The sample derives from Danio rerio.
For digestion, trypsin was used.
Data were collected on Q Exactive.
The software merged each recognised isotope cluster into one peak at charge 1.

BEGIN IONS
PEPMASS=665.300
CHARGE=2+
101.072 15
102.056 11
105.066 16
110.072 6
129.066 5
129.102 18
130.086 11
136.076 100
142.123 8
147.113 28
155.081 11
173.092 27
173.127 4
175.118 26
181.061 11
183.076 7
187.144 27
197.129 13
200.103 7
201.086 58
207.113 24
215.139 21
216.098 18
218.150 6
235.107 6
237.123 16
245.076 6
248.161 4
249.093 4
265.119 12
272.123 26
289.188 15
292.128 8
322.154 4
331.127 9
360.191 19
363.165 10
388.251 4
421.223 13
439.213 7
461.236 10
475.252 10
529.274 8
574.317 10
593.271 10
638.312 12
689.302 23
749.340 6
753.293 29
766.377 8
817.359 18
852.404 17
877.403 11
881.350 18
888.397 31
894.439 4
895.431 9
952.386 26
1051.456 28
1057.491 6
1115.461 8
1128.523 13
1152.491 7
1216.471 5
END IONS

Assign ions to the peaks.
imm(Y) at 136.076 | y8-CH4SO at 888.397 | y6 at 753.293 | y9-CH4SO at 1051.456 | a2 at 187.144 | y8 at 952.386 | y1 at 175.118 | internal GDV at 272.123 | y6-CH4SO at 689.302 | b2 at 215.139 | b3-H2O at 360.191 | y7-CH4SO at 817.359 | y7 at 881.350 | imm(Q) at 101.072 | b2-H2O at 197.129 | y3 at 421.223 | internal YAQ at 363.165 | y5 at 593.271 | y5-CH4SO at 529.274 | y9 at 1115.461 | y2 at 322.154

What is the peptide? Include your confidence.
ITYAQC[Carbamidomethyl]GDVM[Oxidation]R, 99%